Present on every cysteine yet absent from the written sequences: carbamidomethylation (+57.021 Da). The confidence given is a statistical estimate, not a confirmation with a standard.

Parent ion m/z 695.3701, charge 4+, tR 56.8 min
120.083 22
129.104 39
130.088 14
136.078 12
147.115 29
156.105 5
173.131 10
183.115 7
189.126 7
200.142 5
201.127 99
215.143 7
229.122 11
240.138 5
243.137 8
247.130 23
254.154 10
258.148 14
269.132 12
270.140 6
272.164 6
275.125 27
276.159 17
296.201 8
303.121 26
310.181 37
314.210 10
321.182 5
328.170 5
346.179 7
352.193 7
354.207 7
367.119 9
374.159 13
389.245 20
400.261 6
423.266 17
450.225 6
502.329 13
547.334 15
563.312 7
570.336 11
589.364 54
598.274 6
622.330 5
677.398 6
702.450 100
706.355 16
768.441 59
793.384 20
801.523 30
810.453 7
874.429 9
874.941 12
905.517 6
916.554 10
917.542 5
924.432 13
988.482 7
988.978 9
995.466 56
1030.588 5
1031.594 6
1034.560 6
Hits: {"[Acetyl]-YREKIETELRDICNDVLSLLEK": "strong"}
Modifications: acetylation on the N-terminus; Formula: C120H200N32O41S; Monoisotopic mass: 2777.4269 Da; Mass error: +8.8 ppm; Intensity explained: 37%; Bonds covered: 10 of 21; Organism: Homo sapiens; Neutral mass: 2777.451 Da
Peak identities: y6+ at 702.450 | y5+ at 589.364 | y1-H2O+ at 129.104 | y7+ at 801.523 | y1+ at 147.115 | y3+ at 389.245 | y2+ at 276.159 | y2-H2O+ at 258.148 | y1-NH3+ at 130.088 | y4+ at 502.329 | Imm-Y at 136.078 | b13++ at 874.941 | internal-LSL at 314.210 | y8+ at 916.554 | internal-LSL-H2O at 296.201 | y14+++ at 563.312 | y9+ 13C at 1031.594 | y9+ at 1030.588

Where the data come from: Sample from Homo sapiens. For these spectra the fragmentation method was HCD.